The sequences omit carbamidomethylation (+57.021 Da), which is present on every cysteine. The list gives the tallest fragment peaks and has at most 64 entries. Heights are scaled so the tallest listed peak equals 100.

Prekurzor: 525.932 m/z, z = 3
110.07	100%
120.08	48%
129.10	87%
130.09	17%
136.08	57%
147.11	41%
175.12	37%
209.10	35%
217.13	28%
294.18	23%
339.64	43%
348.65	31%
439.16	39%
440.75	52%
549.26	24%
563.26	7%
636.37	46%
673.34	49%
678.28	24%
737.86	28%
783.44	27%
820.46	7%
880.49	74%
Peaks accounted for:
  147.11 y1+ +K
  294.18 y2+ +F
  636.37 y6+
  783.44 y7+ +F
  880.49 y8+ +P
  440.75 y8++
  209.10 b2+ +HA
  439.16 b4+ +DD
  348.65 b6++ +KE
  129.10 y1-H2O+
  130.09 y1-NH3+
  678.28 b6-H2O+
  339.64 b6-H2O++
  110.07 imm H
  120.08 imm F
Candidate peptides:
1. HADDKEPFSALAFK (secure, 99%)
Monoisotopic mass: 1574.7729 Da; Share of listed intensity explained: 74%; Organism: Pseudomonas putida; Neutral mass: 1574.774 Da; Residues the ladder does not order: H1-A2, K5-E6, S9-A12

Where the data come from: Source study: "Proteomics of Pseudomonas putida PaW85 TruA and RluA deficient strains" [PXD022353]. Sampled organism(s): Pseudomonas putida KT2440. Conditions of this sample: strain: PaW85 (KT2440 isogenic); material: whole cells; genotype: wild type; medium: M9 glucose + casamino acids; time: mid-log phase. Protein digestion was performed with trypsin. The spectra were recorded on LTQ Orbitrap XL.